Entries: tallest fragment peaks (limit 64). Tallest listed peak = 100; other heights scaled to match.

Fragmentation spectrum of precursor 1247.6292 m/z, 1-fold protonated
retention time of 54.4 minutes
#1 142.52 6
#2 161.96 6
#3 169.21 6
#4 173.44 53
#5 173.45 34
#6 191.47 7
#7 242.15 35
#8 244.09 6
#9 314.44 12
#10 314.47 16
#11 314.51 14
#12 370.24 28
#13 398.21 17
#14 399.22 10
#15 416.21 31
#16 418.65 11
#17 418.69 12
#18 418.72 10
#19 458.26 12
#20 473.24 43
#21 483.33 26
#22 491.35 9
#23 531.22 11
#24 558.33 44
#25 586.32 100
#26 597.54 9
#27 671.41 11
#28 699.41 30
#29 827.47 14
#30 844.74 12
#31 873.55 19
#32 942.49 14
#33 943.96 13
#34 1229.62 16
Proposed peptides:
1) SEKAGIIQDTW (0.99)
PTMs: none
Chemical formula: C55H86N14O19
Theoretical neutral mass: 1246.6194 Da
Error: +2.0 ppm
Matched intensity: 54%
Bond coverage: 6 of 10
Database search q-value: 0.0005
What each peak is: int. AGI (242.15); int. KAGI (370.24); b4 (416.21); b5 (473.24); y4-H2O (531.22); a6 (558.33); b6 (586.32); a7 (671.41); b7 (699.41); b8 (827.47); b9 (942.49); precursor-H2O (1229.62)

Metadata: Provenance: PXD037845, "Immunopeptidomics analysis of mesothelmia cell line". The sample originates from Homo sapiens. No protease digestion was performed before the peptides were measured. MS instrument: Orbitrap Fusion.